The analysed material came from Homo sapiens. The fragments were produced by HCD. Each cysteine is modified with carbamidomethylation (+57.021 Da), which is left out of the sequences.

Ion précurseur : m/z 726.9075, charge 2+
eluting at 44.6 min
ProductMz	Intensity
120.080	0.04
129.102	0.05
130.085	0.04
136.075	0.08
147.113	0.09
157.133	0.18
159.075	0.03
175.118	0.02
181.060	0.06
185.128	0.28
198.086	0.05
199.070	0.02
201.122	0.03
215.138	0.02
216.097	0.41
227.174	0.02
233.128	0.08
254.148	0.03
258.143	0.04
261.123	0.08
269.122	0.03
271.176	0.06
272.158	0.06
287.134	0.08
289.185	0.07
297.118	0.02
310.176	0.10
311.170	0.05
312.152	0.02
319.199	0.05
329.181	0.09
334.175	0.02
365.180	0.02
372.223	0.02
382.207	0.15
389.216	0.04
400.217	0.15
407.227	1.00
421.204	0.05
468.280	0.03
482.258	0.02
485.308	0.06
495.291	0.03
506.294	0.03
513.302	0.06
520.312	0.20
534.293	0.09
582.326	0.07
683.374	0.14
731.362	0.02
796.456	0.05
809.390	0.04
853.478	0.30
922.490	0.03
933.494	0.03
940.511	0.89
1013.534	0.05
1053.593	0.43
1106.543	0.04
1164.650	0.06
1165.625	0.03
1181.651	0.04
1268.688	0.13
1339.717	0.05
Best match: LASQISGLYLPYK (very high)
Modified residues: none | Elemental formula: C69H109N15O19 | Calculated monoisotopic mass: 1451.8024 Da | Error: -1.4 ppm | From protein: 5'-nucleotidase (NT5E, P21589) | Organism: Homo sapiens | Observed mass: 1451.800 Da | Order not shown by the fragments: none
Assignments: 129.102 [y1-H2O+], 130.085 [y1-NH3+], 136.075 [imm Y], 147.113 [y1+], 157.133 [a2+], 159.075 [internal AS], 185.128 [b2+], 198.086 [internal SQ-H2O], 201.122 [internal IS], 216.097 [internal SQ], 233.128 [internal PY-CO], 254.148 [b3-H2O+], 258.143 [internal ISG], 261.123 [internal PY], 269.122 [internal ASQ-H2O], 272.158 [b3+], 287.134 [internal ASQ], 310.176 [y2+], 311.170 [internal SQI-H2O], 329.181 [internal SQI], 334.175 [internal GLY], 372.223 [a4+], 382.207 [b4-H2O+], 389.216 [y3-H2O+], 400.217 [b4+], 407.227 [y3+], 421.204 [internal SGLY], 485.308 [a5+], 495.291 [b5-H2O+], 513.302 [b5+], 520.312 [y4+], 582.326 [b6-H2O+], 683.374 [y5+], 796.456 [y6+], 853.478 [y7+], 933.494 [b9+], 940.511 [y8+], 1053.593 [y9+], 1181.651 [y10+], 1268.688 [y11+], 1339.717 [y12+]